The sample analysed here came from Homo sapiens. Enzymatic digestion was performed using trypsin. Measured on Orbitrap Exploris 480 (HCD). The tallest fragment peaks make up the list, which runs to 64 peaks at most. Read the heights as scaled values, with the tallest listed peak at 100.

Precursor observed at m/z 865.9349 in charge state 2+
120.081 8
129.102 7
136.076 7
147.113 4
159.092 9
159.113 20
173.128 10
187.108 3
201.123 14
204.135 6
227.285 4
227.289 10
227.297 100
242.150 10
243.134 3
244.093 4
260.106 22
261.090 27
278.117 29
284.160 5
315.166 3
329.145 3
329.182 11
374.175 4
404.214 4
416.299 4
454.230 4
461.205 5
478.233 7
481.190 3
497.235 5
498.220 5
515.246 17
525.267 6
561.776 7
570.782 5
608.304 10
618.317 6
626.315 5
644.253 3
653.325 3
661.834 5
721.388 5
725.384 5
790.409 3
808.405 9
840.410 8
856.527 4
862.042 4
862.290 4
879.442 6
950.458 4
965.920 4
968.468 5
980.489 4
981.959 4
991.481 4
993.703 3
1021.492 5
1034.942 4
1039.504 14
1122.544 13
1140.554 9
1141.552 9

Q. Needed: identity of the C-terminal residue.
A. M, that is, methionine.

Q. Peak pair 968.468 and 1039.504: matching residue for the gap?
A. The peaks are 71.036 apart, matching alanine (A) with residue mass 71.037.

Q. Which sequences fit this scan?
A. LGTDQPLDQATISLQM
Confidence: high

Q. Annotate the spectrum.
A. 260.106 is y2-H2O, 261.090 is y2-NH3, 278.117 is y2, 329.182 is int. SLQ, 374.175 is y3-NH3, 454.230 is int. DQPL, 461.205 is y4-NH3, 478.233 is y4, 497.235 is b5-H2O, 498.220 is b5-NH3, 515.246 is b5, 525.267 is int. PLDQA, 626.315 is int. PLDQAT, 725.384 is b7, 840.410 is b8, 950.458 is b9-H2O, 968.468 is b9, 1021.492 is b10-H2O, 1039.504 is b10, 1122.544 is b11-H2O, 1140.554 is b11, 1141.552 is b11 M+1

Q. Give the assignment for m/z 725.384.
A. The peak at m/z 725.384 is assigned to b7, which represents the first 7 residues (LGTDQPL), charge 1+.